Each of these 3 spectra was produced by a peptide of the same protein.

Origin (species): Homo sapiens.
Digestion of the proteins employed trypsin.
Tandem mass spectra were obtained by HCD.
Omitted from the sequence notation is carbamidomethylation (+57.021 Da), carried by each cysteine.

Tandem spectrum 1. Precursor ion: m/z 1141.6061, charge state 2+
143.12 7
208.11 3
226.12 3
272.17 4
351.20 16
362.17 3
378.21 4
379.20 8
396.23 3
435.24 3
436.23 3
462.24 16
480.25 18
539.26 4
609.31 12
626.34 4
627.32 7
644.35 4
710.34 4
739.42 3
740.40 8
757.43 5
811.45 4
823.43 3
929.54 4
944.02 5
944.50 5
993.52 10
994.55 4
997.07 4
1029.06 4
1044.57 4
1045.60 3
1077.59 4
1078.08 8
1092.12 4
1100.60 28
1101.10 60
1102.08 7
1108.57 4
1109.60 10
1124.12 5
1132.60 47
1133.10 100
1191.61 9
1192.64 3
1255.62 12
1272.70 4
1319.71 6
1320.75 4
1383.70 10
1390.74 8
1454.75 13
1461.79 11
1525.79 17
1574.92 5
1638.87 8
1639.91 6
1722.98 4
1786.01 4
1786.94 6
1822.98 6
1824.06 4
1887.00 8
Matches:
  QPGITFIAAKFDGILGM[Oxidation]AYPR (99%)
Identified fragments:
y2+: 272.17
y3+: 435.24
y6+: 710.34
y7+: 823.43
y9+: 993.52
y10+: 1108.57
y11+: 1255.62
y12+: 1383.70
y13+: 1454.75
y14+: 1525.79
y15+: 1638.87
y17+: 1887.00
y17++: 944.02
y19++: 1029.06
y20++: 1077.59
b2+: 226.12
b4+: 396.23
b6+: 644.35
b7+: 757.43
y12-CH4SO+: 1319.71
b2-H2O+: 208.11
b4-H2O+: 378.21
b4-NH3+: 379.20
b5-NH3+: 480.25
b6-H2O+: 626.34
b6-NH3+: 627.32
b7-H2O+: 739.42
b7-NH3+: 740.40
b8-NH3+: 811.45
prec-H2O++: 1132.60
prec-NH3++: 1133.10
int. AKFD: 462.24

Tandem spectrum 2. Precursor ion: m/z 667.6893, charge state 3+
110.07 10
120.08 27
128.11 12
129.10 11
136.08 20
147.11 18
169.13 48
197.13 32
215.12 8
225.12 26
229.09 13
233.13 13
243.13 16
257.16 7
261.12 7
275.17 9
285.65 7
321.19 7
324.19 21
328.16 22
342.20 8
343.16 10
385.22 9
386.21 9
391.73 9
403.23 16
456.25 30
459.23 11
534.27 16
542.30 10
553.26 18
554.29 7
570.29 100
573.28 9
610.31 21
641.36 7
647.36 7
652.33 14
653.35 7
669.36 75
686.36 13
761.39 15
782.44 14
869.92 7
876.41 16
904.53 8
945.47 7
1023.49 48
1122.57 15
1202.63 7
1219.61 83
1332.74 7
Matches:
  [Acetyl]-ISVNNVLPVFDNLMQQK (99%)
Identified fragments:
y1+: 147.11
y2+: 275.17
y3+: 403.23
y4+: 534.27
y5+: 647.36
y6+: 761.39
y8+: 1023.49
y10+: 1219.61
y10++: 610.31
b2+: 243.13
b3+: 342.20
b4+: 456.25
b5+: 570.29
b6+: 669.36
b7+: 782.44
y1-H2O+: 129.10
y2-H2O+: 257.16
y3-H2O+: 385.22
y3-NH3+: 386.21
b2-H2O+: 225.12
b3-H2O+: 324.19
b5-NH3+: 553.26
b6-NH3+: 652.33
a1+: 128.11
a6+: 641.36
int. PV-CO: 169.13
int. PV: 197.13
int. NN: 229.09
int. VNN: 328.16
int. DNL: 343.16
imm. F: 120.08

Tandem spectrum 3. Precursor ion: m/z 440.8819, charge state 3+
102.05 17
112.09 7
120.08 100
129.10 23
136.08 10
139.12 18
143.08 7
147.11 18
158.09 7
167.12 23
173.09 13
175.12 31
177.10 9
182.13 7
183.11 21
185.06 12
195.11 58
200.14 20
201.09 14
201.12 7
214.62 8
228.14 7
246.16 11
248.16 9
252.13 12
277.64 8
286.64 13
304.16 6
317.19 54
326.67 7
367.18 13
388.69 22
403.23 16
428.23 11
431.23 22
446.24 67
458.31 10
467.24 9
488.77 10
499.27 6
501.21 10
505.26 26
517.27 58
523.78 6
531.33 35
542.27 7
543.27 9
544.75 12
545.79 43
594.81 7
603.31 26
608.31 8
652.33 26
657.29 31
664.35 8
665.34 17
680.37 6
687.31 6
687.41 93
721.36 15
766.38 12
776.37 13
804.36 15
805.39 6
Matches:
  DN[Deamidated]NRVGFAEAAR (95%)
Identified fragments:
y1+: 175.12
y2+: 246.16
y3+: 317.19
y4+: 446.24
y5+: 517.27
y6+: 664.35
y7+: 721.36
y9++: 488.77
y10++: 545.79
y11++: 603.31
b4+: 501.21
b6+: 657.29
b7+: 804.36
y1-NH3+: 158.09
y4-H2O+: 428.23
y4-H2O++: 214.62
y5-H2O+: 499.27
a7+: 776.37
int. AA: 143.08
int. AE-CO: 173.09
int. AE: 201.09
imm. E: 102.05
imm. R-NH3: 112.09
imm. F: 120.08

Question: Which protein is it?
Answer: Cathepsin D (CTSD, P07339).

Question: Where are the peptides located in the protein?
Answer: QPGITFIAAKFDGILGMAYPR (185-205), ISVNNVLPVFDNLMQQK (206-222), DNNRVGFAEAAR (400-411).

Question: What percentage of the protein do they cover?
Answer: 50 out of 412 residues (12%).